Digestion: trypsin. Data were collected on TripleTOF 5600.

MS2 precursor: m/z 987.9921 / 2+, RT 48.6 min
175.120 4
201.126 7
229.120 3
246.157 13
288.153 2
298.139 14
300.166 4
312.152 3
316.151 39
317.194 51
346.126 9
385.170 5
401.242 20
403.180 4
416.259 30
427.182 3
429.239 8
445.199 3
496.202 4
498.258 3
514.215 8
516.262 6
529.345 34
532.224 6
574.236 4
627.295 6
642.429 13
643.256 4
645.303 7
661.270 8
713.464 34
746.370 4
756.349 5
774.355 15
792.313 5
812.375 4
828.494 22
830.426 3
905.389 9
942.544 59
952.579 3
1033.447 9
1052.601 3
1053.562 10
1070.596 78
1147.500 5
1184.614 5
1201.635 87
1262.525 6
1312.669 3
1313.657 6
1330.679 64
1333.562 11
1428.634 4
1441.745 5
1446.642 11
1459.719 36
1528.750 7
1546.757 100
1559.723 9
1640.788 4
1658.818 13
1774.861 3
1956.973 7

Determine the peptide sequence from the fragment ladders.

The precursor at m/z 987.9921, charge 2+, has a neutral mass of 1973.970 Da.

In the y series, reading runs from the C-terminus and begins at water plus a proton (19.018):
y1 175.120: +156.102 = R
y2 246.157: +71.037 = A
y3 317.194: +71.037 = A
y4 416.259: +99.065 = V
y5 529.345: +113.086 = L/I
y6 642.429: +113.084 = L/I
y7 713.464: +71.035 = A
y8 828.494: +115.030 = D
y9 942.544: +114.050 = N
y10 1070.596: +128.052 = Q
y11 1201.635: +131.039 = M
y12 1330.679: +129.044 = E
y13 1459.719: +129.040 = E
y14 1546.757: +87.038 = S
y16 1774.861: +228.104 = maybe D + L/I, or E + V, or M + P, or N + N; order not shown
Step from the final y ion to the whole peptide (MH+): 200.12 = maybe L/I + S, or T + V; order not shown

b series from the N-terminal end, starting value H+ (1.007):
b2 201.126: +200.119 = maybe L/I + S, or T + V; order not shown
b3 316.151: +115.025 = D
b4 429.239: +113.088 = L/I
b5 516.262: +87.023 = S
b6 645.303: +129.041 = E
b7 774.355: +129.052 = E
b8 905.389: +131.034 = M
b9 1033.447: +128.058 = Q
b10 1147.500: +114.053 = N
b11 1262.525: +115.025 = D
b12 1333.562: +71.037 = A
b13 1446.642: +113.080 = L/I
b14 1559.723: +113.081 = L/I

The steps fix <200.119>DLSEEMQNDALLVAAR, where a mass stands for residues that they leave open. Any L could be I.

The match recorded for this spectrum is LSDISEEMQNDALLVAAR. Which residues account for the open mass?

200.119 Da is LS, whose residues add up to 200.116.
Total: 1973.973 Da calculated, 1973.970 Da from the precursor.

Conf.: 0.99
Interpreted peaks: y1 at 175.120, b2 at 201.126, internal-DI at 229.120, y2 at 246.157, a3 at 288.153, b3-H2O at 298.139, y3-NH3 at 300.166, b3 at 316.151, y3 at 317.194, internal-SEE at 346.126, a4 at 401.242, internal-SDIS at 403.180, y4 at 416.259, b4 at 429.239, internal-DISE at 445.199, b5-H2O at 498.258, b5 at 516.262, y5 at 529.345, b6-H2O at 627.295, y6 at 642.429, b6 at 645.303, y7 at 713.464, b7-H2O at 756.349, b7 at 774.355, y8 at 828.494, y15²⁺ at 830.426, b8 at 905.389, y9 at 942.544, b9 at 1033.447, y10-H2O at 1052.601, y10-NH3 at 1053.562, y10 at 1070.596, b10 at 1147.500, y11-NH3 at 1184.614, y11 at 1201.635, b11 at 1262.525, y12-H2O at 1312.669, y12-NH3 at 1313.657, y12 at 1330.679, b12 at 1333.562, b13-H2O at 1428.634, b13 at 1446.642, y13 at 1459.719, y14-H2O at 1528.750, y14 at 1546.757, b14 at 1559.723, b15-H2O at 1640.788, b15 at 1658.818, y16 at 1774.861